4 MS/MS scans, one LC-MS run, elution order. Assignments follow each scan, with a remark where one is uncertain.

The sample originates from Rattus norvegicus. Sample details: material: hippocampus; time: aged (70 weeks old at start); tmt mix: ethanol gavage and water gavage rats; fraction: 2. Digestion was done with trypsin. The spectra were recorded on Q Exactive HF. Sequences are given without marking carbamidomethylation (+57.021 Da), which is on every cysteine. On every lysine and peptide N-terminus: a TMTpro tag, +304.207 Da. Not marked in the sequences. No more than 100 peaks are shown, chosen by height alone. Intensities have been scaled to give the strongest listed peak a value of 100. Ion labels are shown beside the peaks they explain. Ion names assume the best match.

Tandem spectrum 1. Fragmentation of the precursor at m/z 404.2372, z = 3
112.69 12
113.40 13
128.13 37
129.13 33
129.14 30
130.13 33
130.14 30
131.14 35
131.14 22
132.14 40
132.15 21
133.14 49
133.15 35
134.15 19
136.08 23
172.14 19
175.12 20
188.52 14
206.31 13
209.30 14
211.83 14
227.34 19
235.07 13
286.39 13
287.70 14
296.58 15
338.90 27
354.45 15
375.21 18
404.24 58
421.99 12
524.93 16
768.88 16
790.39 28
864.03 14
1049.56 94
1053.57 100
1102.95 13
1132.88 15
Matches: no peptide assigned
Precursor neutral mass: 1209.690 Da

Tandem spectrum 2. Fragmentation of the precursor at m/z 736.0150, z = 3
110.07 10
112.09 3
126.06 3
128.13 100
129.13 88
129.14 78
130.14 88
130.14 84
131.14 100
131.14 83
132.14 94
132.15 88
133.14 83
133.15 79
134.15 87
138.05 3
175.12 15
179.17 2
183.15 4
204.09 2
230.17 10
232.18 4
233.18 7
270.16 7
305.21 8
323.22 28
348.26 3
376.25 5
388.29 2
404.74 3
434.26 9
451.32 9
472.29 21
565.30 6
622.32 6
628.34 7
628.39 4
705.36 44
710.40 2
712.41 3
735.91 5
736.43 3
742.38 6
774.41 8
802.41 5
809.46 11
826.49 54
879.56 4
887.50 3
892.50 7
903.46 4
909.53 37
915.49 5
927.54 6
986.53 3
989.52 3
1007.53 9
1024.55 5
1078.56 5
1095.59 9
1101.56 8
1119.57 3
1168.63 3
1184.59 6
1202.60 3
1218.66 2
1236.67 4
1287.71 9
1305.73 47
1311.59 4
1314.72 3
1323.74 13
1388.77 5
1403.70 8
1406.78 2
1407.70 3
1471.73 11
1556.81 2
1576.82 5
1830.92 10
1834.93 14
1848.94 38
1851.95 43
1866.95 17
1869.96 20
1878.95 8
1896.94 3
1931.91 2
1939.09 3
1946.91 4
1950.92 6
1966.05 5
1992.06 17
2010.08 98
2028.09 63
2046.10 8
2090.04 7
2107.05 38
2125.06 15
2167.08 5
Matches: no reliable match
Precursor neutral mass: 2205.023 Da

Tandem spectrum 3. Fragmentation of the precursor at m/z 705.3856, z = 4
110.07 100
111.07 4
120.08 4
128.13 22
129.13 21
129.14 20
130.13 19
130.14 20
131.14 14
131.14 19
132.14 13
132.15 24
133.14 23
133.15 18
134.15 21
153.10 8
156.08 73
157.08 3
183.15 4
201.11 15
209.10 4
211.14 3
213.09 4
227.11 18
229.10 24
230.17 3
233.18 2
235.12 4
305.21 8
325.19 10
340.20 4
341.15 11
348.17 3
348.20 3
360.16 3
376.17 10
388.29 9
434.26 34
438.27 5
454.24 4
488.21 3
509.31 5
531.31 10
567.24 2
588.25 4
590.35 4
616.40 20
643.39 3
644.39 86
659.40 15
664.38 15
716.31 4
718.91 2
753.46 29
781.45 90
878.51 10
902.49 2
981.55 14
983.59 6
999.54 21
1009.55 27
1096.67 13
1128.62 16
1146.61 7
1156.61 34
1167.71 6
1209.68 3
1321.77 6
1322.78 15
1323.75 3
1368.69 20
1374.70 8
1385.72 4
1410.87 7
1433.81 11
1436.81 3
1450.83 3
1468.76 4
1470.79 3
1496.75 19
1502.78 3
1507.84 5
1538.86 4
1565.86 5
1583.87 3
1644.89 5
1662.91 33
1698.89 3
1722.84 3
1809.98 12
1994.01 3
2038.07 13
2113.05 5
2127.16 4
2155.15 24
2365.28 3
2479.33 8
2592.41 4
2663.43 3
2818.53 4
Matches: no reliable match
Precursor neutral mass: 2817.513 Da

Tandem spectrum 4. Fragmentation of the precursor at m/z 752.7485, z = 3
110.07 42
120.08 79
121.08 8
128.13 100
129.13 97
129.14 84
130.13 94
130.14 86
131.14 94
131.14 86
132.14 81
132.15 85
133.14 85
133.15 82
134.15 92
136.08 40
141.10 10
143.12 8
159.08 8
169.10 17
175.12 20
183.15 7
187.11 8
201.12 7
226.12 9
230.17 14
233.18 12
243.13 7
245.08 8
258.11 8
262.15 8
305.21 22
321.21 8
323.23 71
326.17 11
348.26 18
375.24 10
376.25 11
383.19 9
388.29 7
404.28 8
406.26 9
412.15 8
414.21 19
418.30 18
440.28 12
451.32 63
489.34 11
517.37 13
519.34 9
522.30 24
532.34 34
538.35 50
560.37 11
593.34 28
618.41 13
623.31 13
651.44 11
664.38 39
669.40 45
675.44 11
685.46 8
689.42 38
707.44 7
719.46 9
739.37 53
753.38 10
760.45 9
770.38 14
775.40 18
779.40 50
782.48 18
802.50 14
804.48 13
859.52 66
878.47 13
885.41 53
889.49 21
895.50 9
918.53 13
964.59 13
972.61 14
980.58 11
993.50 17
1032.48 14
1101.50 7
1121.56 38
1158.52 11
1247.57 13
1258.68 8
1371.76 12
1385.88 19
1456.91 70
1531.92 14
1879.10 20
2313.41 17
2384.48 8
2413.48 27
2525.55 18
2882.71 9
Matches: none found
Precursor neutral mass: 2255.224 Da